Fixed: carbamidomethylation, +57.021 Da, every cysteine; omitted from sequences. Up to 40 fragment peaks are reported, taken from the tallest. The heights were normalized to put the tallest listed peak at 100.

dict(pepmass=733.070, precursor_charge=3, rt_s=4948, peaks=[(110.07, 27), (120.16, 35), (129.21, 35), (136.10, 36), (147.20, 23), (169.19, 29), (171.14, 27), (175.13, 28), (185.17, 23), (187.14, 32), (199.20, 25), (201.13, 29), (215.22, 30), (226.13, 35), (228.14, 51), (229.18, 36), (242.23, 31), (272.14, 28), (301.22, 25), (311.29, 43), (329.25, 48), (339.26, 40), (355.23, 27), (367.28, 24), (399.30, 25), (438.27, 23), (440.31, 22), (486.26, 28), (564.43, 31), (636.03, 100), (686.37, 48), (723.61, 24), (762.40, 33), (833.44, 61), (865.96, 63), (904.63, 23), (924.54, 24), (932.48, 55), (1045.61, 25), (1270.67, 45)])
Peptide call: LNTLSAIITPQIVAAEYHSR
Reliability: almost certain
Mods: none; Elemental formula: C98H161N27O30; Backbone bonds with an ion: 10 of 19; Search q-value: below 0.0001; Observed mass: 2196.188 Da; Order not shown by the fragments: L1-N2, L4-I8, P10-Q11, A15-Y17, H18-S19
Ion assignments: 110.07 is immonium H, 136.10 is immonium Y, 175.13 is y1, 228.14 is b2, 301.22 is a3, 329.25 is b3, 399.30 is y3, 636.03 is y11²⁺, 686.37 is y12²⁺, 762.40 is y6, 833.44 is y7, 932.48 is y8, 1045.61 is y9, 1270.67 is y11

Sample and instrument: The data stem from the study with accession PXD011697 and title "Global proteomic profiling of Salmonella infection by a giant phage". Sample conditions: organism: Salmonella enterica serovar Typhimurium; material: cells; medium: M9CA medium with glucose. Cleaved with trypsin. Instrument = Orbitrap Fusion Lumos. Fragment masses are of low resolution, good to about 0.5 m/z.